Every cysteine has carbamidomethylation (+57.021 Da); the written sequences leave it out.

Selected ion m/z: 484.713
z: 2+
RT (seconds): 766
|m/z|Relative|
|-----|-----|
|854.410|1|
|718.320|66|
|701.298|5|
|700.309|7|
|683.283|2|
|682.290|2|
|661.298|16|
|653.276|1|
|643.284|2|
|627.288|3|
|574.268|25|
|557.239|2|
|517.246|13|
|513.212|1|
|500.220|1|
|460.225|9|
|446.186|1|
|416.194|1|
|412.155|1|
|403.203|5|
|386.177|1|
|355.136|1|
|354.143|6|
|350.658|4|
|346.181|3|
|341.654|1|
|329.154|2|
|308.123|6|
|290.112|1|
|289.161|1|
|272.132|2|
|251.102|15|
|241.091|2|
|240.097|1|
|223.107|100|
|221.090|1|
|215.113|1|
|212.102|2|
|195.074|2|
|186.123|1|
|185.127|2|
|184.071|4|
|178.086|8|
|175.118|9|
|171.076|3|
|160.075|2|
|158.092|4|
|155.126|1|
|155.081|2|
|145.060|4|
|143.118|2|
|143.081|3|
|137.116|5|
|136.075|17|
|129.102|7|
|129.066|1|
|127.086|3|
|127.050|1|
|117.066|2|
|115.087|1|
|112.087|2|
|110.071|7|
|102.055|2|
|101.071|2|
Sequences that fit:
* SYGSGGGGGGGR | secure
Formula: C37H57N15O16 | Share of listed intensity explained: 79% | Bond coverage: 9 of 11 | Protein match: Keratin, type II cytoskeletal 1 (KRT1, P04264) | Residues: 538-549 | Organism: Homo sapiens | Stretches of unproven order: S1-Y2
Fragment matches: immonium R-NH3 = 112.087 | int. GS-CO = 117.066 | int. GS-H2O = 127.050 | immonium Y = 136.075 | int. GS = 145.060 | y1-NH3 = 158.092 | y1 = 175.118 | y2-NH3 = 215.113 | int. YG = 221.090 | a2 = 223.107 | b2 = 251.102 | y3-NH3 = 272.132 | y3 = 289.161 | b3-H2O = 290.112 | b3 = 308.123 | y4-NH3 = 329.154 | y4 = 346.181 | y10-H2O²⁺ = 350.658 | y5-NH3 = 386.177 | y5 = 403.203 | y6 = 460.225 | y7-NH3 = 500.220 | y7 = 517.246 | y8-NH3 = 557.239 | y8 = 574.268 | y9-H2O = 643.284 | y9 = 661.298 | y10-H2O = 700.309 | y10-NH3 = 701.298 | y10 = 718.320

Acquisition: The sample originates from Homo sapiens. Experimental condition: material: breast tumour tissue (FFPE) spiked with super-SILAC mix. MS2 fragmentation method: HCD.